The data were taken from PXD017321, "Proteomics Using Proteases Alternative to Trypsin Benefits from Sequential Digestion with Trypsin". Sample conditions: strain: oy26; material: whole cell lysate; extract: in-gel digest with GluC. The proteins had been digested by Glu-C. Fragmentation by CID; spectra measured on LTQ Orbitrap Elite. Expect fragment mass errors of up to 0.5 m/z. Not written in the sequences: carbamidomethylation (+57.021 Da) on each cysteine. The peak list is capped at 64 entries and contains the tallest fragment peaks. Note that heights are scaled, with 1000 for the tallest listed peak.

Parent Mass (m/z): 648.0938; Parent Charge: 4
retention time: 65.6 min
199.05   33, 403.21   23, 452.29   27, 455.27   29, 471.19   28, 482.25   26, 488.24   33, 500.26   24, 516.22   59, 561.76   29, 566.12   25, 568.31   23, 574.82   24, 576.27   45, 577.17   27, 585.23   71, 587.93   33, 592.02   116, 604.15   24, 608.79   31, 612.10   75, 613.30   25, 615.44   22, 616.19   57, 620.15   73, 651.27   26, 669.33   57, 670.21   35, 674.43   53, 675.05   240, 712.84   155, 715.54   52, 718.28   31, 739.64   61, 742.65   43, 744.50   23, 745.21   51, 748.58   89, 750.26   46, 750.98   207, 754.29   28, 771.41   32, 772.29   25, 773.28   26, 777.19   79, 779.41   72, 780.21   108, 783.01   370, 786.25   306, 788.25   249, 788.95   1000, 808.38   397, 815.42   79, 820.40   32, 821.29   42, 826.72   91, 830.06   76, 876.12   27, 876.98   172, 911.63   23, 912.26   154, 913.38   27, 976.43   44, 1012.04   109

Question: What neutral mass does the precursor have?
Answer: The calculation (m/z − 1.00728) × 4 returns 2588.346 Da.

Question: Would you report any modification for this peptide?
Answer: No, none to report.

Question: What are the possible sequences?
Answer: LINNIAKAHGGYSVFTGVGERTRE [firm, 99%]

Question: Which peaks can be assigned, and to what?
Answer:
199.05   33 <?>, 403.21   23 <?>, 452.29   27 <?>, 455.27   29 <b4>, 471.19   28 <?>, 482.25   26 <?>, 488.24   33 <?>, 500.26   24 <?>, 516.22   59 <?>, 561.76   29 <?>, 566.12   25 <?>, 568.31   23 <b5>, 574.82   24 <?>, 576.27   45 <?>, 577.17   27 <?>, 585.23   71 <?>, 587.93   33 <?>, 592.02   116 <?>, 604.15   24 <?>, 608.79   31 <?>, 612.10   75 <?>, 613.30   25 <?>, 615.44   22 <?>, 616.19   57 <?>, 620.15   73 <?>, 651.27   26 <?>, 669.33   57 <?>, 670.21   35 <?>, 674.43   53 <?>, 675.05   240 <y19^3+>, 712.84   155 <y20^3+>, 715.54   52 <?>, 718.28   31 <?>, 739.64   61 <?>, 742.65   43 <?>, 744.50   23 <?>, 745.21   51 <?>, 748.58   89 <?>, 750.26   46 <?>, 750.98   207 <y13^2+>, 754.29   28 <?>, 771.41   32 <?>, 772.29   25 <?>, 773.28   26 <?>, 777.19   79 <?>, 779.41   72 <y14^2+>, 780.21   108 <?>, 783.01   370 <?>, 786.25   306 <?>, 788.25   249 <?>, 788.95   1000 <?>, 808.38   397 <y15^2+>, 815.42   79 <?>, 820.40   32 <?>, 821.29   42 <?>, 826.72   91 <?>, 830.06   76 <?>, 876.12   27 <?>, 876.98   172 <?>, 911.63   23 <?>, 912.26   154 <y17^2+>, 913.38   27 <?>, 976.43   44 <?>, 1012.04   109 <?>

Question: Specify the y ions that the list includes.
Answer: y13, y14, y15, y17, y19 and y20.

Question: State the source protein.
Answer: ATP synthase subunit beta, mitochondrial (atp2, P22068), residues 216 to 239.

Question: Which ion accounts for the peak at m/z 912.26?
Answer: m/z 912.26 is identified as y17^2+, representing the last 17 residues (AHGGYSVFTGVGERTRE), charge 2+.

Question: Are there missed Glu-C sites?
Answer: 1; cleavage was missed after E20.